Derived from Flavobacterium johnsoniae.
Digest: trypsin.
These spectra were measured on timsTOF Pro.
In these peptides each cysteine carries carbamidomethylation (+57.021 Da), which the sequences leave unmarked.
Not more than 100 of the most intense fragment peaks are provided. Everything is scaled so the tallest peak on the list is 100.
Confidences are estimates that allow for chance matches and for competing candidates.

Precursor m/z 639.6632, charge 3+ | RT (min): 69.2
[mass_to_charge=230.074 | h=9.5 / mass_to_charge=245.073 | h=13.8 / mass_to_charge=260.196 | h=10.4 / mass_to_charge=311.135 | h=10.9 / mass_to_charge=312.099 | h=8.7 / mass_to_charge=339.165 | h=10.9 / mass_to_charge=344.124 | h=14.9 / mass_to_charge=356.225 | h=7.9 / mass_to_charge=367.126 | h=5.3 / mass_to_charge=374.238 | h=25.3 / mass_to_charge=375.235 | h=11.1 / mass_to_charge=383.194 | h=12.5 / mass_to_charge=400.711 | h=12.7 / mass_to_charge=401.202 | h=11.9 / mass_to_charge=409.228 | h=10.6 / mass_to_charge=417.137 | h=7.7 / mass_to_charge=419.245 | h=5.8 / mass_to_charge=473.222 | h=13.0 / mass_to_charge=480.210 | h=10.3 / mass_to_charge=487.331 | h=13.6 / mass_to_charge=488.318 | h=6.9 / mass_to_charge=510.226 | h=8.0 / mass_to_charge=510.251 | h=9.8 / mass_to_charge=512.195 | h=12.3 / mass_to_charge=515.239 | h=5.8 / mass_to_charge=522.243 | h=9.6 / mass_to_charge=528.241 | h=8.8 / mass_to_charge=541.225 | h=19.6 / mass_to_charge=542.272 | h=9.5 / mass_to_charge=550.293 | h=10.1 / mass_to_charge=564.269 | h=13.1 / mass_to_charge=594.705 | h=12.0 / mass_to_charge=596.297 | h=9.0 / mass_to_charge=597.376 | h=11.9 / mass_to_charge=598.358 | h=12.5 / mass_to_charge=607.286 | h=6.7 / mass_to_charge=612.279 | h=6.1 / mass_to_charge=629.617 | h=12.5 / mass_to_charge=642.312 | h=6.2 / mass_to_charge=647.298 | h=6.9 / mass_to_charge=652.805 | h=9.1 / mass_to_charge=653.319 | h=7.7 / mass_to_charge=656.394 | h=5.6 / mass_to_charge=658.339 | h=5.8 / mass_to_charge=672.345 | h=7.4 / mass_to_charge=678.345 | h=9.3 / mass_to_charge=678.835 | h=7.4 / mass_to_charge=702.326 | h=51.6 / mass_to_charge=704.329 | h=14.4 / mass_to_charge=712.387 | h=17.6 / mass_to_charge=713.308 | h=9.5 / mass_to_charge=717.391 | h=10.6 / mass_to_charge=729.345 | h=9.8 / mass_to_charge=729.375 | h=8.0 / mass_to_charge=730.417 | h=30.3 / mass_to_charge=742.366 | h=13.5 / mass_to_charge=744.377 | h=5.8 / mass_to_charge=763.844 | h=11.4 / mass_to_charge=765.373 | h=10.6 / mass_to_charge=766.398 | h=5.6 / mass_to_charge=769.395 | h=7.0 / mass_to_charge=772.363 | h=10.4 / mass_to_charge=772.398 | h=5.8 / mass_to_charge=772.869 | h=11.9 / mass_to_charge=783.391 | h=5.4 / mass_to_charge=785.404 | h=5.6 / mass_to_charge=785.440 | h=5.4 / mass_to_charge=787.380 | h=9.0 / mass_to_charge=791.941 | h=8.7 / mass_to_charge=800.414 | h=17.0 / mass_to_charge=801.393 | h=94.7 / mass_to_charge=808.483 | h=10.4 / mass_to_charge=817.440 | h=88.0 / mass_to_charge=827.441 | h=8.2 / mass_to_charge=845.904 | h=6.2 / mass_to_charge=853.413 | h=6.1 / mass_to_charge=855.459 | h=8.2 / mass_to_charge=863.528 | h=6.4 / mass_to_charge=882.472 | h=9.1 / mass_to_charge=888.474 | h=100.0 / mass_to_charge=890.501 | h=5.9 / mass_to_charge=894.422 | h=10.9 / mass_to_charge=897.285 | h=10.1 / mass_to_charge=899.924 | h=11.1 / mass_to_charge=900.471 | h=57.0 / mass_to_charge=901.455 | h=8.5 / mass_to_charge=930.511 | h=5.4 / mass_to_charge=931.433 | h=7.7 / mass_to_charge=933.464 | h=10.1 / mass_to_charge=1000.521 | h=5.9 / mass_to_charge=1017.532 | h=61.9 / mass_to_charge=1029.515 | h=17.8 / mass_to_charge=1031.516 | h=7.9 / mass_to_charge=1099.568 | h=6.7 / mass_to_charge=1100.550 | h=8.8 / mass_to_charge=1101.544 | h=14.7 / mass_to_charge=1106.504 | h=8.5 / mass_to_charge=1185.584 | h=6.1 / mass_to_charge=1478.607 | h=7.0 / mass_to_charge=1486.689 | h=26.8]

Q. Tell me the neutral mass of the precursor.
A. (m/z − 1.00728) × 3 = 1915.968 Da.

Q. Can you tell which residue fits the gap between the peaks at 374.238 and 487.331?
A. The peaks are 113.093 apart, matching leucine or isoleucine (L/I) with residue mass 113.084.

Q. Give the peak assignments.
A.
260.196: y2
374.238: y3
487.331: y4
730.417: y6
817.440: y7
409.228: y7++
888.474: y8
1017.532: y9
702.326: b6
801.393: b7
401.202: b7++
900.471: b8
1029.515: b9
1100.550: b10
772.363: b14++
598.358: y5-NH3
712.387: y6-H2O
800.414: y7-NH3
400.711: y7-NH3++
1099.568: y10-NH3
550.293: y10-NH3++
783.391: b7-H2O
882.472: b8-H2O
542.272: b10-NH3++
772.869: b14++ iso1

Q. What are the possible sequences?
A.
1. DKTIEDVVEASDQLNLK 99%

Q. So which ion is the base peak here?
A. The ion y8 gives the peak at m/z 888.474; it corresponds to the last 8 residues (ASDQLNLK), charge 1+.

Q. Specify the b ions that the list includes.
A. b6, b7, b8, b9, b10 and b14.

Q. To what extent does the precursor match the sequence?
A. From the calculated m/z, 639.6652, an error of -3.2 ppm follows.

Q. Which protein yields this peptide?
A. Phosphohydrolase (BKM63_17805, A0A1J7CM36), residues 375 to 391; number of other genes with the same peptide: 1.